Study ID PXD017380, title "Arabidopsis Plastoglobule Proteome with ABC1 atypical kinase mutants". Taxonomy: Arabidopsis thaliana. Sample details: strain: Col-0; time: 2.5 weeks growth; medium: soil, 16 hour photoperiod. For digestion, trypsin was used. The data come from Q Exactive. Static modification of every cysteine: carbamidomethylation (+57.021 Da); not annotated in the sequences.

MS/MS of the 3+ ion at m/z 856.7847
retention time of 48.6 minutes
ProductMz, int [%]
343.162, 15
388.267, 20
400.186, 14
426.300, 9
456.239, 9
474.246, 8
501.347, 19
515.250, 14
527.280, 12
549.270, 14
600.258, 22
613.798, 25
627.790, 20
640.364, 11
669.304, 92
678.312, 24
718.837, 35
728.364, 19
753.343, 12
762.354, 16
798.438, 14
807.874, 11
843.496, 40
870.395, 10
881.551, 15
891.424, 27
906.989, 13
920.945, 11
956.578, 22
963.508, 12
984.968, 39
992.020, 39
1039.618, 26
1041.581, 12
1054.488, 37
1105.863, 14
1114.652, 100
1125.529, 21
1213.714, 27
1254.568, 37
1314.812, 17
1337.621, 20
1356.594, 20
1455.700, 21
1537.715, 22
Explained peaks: y5 = 501.35, y8 = 843.50, y9 = 956.58, y11 = 1114.65, y12 = 1213.71, b4 = 400.19, b6 = 600.26, b7 = 728.36, b8 = 891.42, b9 = 1054.49, b10 = 1125.53, b11 = 1254.57, b11 2+ = 627.79, b12 2+ = 678.31, b18 2+ = 984.97, b12-H2O = 1337.62, b12-H2O 2+ = 669.30, b13-H2O 2+ = 718.84, b14-H2O 2+ = 762.35, internal-NEV = 343.16
First choice: SPSQAEKYYAETVSALNEVLAKLG (0.99)
Modifications: none; Formula: C114H182N28O39; Explained intensity: 62%; Bond coverage: 13 of 23; Neutral mass: 2567.332 Da; Order taken from the database: S1-Q4, A5-E6, S14-A15, N17-E18, L20-G24